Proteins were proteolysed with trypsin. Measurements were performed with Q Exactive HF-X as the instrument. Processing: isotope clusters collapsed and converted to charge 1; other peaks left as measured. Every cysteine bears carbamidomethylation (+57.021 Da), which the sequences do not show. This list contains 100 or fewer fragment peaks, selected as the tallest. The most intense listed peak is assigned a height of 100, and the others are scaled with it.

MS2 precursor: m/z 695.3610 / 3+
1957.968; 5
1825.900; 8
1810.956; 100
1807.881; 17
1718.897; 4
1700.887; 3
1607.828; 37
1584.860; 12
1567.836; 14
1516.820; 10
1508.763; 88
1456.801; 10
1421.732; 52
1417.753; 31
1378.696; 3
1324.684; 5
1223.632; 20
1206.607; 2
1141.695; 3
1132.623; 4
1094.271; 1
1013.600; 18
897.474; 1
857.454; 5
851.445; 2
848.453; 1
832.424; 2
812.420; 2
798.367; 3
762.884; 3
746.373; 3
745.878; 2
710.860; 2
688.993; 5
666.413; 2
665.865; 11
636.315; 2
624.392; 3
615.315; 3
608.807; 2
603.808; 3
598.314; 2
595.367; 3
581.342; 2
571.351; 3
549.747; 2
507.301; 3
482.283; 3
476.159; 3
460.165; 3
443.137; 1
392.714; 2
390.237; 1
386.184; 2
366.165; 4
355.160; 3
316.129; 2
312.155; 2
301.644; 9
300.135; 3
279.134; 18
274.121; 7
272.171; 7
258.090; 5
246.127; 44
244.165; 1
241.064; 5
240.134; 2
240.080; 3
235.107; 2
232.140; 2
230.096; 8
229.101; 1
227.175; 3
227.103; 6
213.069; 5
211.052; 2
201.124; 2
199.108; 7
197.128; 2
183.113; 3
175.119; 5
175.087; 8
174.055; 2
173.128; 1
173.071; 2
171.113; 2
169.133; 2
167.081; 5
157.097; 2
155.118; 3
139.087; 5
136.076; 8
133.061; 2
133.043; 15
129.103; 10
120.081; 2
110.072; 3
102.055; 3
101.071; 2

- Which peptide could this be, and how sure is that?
  * CLPEQGEEKPLHALLHGR 0.99

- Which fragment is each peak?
  - 101.071: immonium Q
- 102.055: immonium E
- 110.072: immonium H
- 133.043: a1
- 175.119: y1
- 232.140: y2
- 246.127: a2
- 274.121: b2
- 355.160: int. PEQ
- 482.283: y4
- 507.301: y9^2+
- 571.351: y10^2+
- 595.367: y5
- 848.453: y15-H2O^2+
- 857.454: y15^2+
- 897.474: y16-NH3^2+
- 1013.600: y9
- 1141.695: y10
- 1456.801: y13
- 1567.836: y14-NH3
- 1584.860: y14
- 1810.956: y16

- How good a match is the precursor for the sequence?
  The deviation from the calculated m/z of 695.3617 is -1.0 ppm.

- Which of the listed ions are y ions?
  y1, y2, y4, y5, y9, y10, y13, y14, y15 and y16.

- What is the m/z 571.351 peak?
  The ion at m/z 571.351 is y10^2+, corresponding to the last 10 residues (KPLHALLHGR), charge 2+.